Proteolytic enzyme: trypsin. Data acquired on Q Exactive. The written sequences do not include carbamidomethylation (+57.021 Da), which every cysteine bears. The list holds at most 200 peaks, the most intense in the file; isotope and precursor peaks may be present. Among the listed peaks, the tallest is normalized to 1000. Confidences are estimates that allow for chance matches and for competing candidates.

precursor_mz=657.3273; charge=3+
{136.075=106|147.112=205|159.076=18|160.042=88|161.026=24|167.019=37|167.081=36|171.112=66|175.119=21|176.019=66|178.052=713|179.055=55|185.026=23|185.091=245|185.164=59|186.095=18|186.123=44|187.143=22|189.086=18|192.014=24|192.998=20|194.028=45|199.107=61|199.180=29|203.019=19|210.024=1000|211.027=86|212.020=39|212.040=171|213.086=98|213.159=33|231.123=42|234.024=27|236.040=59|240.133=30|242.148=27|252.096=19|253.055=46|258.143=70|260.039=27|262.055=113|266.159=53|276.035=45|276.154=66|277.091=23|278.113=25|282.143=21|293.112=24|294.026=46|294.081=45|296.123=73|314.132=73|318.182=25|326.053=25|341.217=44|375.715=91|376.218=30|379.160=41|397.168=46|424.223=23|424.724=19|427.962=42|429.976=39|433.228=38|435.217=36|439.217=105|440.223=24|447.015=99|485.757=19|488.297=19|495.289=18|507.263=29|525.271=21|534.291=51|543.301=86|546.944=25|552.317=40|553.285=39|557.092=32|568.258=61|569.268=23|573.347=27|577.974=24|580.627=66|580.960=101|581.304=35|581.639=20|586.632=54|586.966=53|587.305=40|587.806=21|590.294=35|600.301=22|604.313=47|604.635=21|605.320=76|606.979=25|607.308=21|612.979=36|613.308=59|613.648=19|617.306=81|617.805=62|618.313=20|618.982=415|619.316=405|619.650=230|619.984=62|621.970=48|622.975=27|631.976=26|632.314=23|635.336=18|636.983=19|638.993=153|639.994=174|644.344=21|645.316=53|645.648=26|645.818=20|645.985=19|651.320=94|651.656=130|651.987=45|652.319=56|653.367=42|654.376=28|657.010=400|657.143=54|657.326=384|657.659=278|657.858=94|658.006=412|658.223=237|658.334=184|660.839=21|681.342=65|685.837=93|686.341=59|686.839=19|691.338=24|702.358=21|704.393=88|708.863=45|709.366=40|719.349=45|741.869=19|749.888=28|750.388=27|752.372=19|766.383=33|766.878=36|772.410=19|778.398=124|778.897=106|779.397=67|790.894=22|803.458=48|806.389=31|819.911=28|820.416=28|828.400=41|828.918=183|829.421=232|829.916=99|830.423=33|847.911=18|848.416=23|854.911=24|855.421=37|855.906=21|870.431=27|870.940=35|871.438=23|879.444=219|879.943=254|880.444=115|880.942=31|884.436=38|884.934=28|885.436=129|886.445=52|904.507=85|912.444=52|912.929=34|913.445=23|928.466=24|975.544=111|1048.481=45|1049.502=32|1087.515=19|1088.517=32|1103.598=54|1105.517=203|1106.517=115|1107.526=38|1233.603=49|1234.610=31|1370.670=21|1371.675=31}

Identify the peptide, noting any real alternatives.
DPTTGKHKGYGFIEYEK (0.99)

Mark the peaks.
- y1 +K, 147.112
- y2 +E, 276.154
- y3 +Y, 439.217
- y4 +E, 568.258
- y5 +I, 681.342
- y6 +F, 828.400
- y7 +G, 885.436
- y8 +Y, 1048.481
- y9 +G, 1105.517
- y10 +K, 1233.603
- y10(2+), 617.306
- y11 +H, 1370.670
- y11(2+), 685.837
- y12(2+) +K, 749.888
- y13(2+) +G, 778.398
- y14(2+) +T, 828.918
- y15(2+) +T, 879.444
- y15(3+), 586.632
- y16(3+) +P, 618.982
- b2 +DP, 213.086
- b3 +T, 314.132
- b6 +TGK, 600.301
- b8(2+) +HK, 433.228
- b12(2+), 645.316
- b14(2+) +IE, 766.383
- b15(2+) +Y, 847.911
- y2-H2O, 258.143
- y9-H2O, 1087.515
- y14-H2O(2+), 819.911
- y15-H2O(2+), 870.431
- y15-NH3(2+), 870.940
- b3-H2O, 296.123
- b4-H2O, 397.168
- b7-H2O, 719.349
- b8-NH3, 848.416
- b8-H2O(2+), 424.223
- a2, 185.091
- precursor-H2O(3+), 651.320
- precursor-NH3(3+), 651.656
- precursor(3+), 657.326
- int. GYG, 278.113
- int. GFI, 318.182
- immonium Y, 136.075
- a2 isotope, 186.095
- b8-H2O(2+) isotope, 424.724
- y3 isotope, 440.223
- y15(3+) isotope, 586.966
- y15(3+) 2nd isotope, 587.305
- y10(2+) isotope, 617.805
- y16(3+) isotope, 619.316
- y16(3+) 2nd isotope, 619.650
- y16(3+) 3rd isotope, 619.984
- b12(2+) isotope, 645.818
- precursor-NH3(3+) isotope, 651.987
- precursor-NH3(3+) 2nd isotope, 652.319
- precursor(3+) isotope, 657.659
- y11(2+) isotope, 686.341
- y11(2+) 2nd isotope, 686.839
- y12(2+) isotope, 750.388
- b14(2+) isotope, 766.878
- y13(2+) isotope, 778.897
- y13(2+) 2nd isotope, 779.397
- y14-H2O(2+) isotope, 820.416
- y14(2+) isotope, 829.421
- y14(2+) 2nd isotope, 829.916
- y14(2+) 3rd isotope, 830.423
- y15-NH3(2+) isotope, 871.438
- y15(2+) isotope, 879.943
- y15(2+) 2nd isotope, 880.444
- y15(2+) 3rd isotope, 880.942
- y7 isotope, 886.445
- y9 isotope, 1106.517
- y9 2nd isotope, 1107.526
- y10 isotope, 1234.610
- y11 isotope, 1371.675